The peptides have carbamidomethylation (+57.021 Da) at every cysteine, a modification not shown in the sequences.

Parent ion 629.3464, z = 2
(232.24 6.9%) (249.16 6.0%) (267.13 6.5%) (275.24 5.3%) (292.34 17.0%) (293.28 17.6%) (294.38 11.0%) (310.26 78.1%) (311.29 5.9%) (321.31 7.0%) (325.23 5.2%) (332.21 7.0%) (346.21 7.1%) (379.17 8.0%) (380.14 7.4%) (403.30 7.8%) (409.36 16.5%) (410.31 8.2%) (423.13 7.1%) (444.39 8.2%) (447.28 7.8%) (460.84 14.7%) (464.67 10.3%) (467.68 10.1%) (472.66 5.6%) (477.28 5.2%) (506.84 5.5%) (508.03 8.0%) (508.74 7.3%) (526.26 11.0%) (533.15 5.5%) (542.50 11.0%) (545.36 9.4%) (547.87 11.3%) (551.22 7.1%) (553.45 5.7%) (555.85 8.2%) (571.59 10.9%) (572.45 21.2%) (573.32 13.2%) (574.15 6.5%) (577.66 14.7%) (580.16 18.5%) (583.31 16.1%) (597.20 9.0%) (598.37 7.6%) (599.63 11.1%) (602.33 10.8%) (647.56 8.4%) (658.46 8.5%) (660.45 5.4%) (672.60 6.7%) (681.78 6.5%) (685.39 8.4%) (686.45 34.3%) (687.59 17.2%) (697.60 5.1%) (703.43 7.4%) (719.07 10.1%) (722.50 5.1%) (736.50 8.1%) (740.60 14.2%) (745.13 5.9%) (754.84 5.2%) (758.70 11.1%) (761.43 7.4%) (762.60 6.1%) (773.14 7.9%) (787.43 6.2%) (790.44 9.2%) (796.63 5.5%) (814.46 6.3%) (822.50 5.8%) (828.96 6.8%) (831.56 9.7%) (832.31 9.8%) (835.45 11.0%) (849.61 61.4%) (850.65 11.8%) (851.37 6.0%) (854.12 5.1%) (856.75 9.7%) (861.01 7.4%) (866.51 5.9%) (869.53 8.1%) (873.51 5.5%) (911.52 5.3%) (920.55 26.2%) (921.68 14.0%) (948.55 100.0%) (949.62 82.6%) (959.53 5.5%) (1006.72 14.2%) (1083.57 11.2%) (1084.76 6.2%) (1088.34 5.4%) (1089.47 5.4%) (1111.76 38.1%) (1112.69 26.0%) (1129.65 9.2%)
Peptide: LSSREIYVYK
Probability: 99%
Monoisotopic mass: 1256.6765 Da
Mass error: +1.4 ppm
Cleavages seen: 6 of 9
Stretches of unproven order: L1-R4
What each peak is: 292.34 y2-H2O, 293.28 y2-NH3, 310.26 y2, 409.36 y3, 444.39 b4, 572.45 y4, 685.39 y5, 686.45 b6, 687.59 b6 iso1, 796.63 y6-H2O, 814.46 y6, 831.56 b7-H2O, 849.61 b7, 850.65 b7 iso1, 948.55 b8, 1111.76 b9, 1112.69 b9 iso1

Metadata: Material from Sus scrofa domesticus was analysed. Recorded for this sample: strain: Pietrain; material: ejaculated spermatozoa; health: mature fertile; fraction: gel band 16; extract: SDS extraction, SDS-PAGE in-gel tryptic digest. The sample was digested using trypsin. The instrument was LTQ Orbitrap Velos, and the fragmentation method was CID. Fragments were measured at unit resolution, so match them within 0.5 m/z.